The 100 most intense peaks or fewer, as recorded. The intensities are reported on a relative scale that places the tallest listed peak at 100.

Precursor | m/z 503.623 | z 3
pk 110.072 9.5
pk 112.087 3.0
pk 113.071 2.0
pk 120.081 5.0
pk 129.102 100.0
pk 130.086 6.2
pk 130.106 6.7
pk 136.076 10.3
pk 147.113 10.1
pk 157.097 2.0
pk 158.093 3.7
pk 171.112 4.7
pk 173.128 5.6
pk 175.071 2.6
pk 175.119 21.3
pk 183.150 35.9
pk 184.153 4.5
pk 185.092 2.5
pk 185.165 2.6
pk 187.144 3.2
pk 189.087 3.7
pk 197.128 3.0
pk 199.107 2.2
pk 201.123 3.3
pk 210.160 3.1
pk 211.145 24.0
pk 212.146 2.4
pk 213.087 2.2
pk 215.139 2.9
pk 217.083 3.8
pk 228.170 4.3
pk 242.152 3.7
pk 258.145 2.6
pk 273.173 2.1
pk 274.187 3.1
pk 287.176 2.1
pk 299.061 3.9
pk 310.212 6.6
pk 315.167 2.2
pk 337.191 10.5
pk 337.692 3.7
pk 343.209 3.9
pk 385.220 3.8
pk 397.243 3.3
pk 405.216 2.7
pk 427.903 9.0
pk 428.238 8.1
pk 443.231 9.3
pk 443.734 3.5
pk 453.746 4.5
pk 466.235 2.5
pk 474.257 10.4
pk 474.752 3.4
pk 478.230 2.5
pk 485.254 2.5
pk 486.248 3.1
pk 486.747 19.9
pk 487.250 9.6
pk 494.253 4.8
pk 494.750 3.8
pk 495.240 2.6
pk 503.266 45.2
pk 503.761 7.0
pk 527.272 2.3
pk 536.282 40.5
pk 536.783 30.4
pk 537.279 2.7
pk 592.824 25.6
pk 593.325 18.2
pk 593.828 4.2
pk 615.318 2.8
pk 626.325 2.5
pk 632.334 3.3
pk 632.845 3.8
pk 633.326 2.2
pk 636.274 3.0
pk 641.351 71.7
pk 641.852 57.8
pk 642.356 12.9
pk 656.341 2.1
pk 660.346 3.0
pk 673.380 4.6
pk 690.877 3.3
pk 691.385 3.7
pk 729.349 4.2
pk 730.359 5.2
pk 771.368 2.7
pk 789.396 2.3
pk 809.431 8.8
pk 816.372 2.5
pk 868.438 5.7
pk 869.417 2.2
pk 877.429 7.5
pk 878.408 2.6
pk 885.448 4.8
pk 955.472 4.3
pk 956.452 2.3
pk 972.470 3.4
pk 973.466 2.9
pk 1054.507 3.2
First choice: KVPLVSPDSSRPAR 99%
Mods: none
Chemical formula: C65H113N21O20
Matched intensity: 53%
Bond coverage: 9 of 13
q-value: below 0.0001
From protein: Coiled-coil domain-containing protein 80 (CCDC80, Q76M96)
Protein's organism: Homo sapiens
Annotated peaks:
175.119  y1
343.209  y3
673.380  y6
337.191  y6++
885.448  y8
443.231  y8++
486.747  y9++
536.282  y10++
592.824  y11++
641.351  y12++
427.903  y12+++
690.877  y13++
228.170  b2
158.093  y1-NH3
656.341  y6-NH3
771.368  y7-NH3
868.438  y8-NH3
478.230  y9-NH3++
527.272  y10-H2O++
210.160  b2-H2O
211.145  b2-NH3
453.746  b9-NH3++
157.097  internal SP-CO
175.071  internal SS
185.092  internal SP
197.128  internal VP
213.087  internal PD
310.212  internal VPL
397.243  internal PLVS
112.087  R-NH3 immonium
212.146  b2-NH3 M+1
337.692  y6++ M+1
428.238  y12+++ M+1
443.734  y8++ M+1
487.250  y9++ M+1
536.783  y10++ M+1
593.325  y11++ M+1
593.828  y11++ M+2
641.852  y12++ M+1
642.356  y12++ M+2
691.385  y13++ M+1

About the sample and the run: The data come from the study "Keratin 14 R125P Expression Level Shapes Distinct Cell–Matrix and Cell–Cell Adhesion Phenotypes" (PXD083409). Sample organism: Homo sapiens. Experimental condition: material: integrin adhesion complexes from keratinocytes; time: 72 h culture; extract: DTBP-crosslinked integrin adhesion complex isolation, in-gel trypsin digestion. Digested with trypsin. Instrument of acquisition: Q Exactive HF.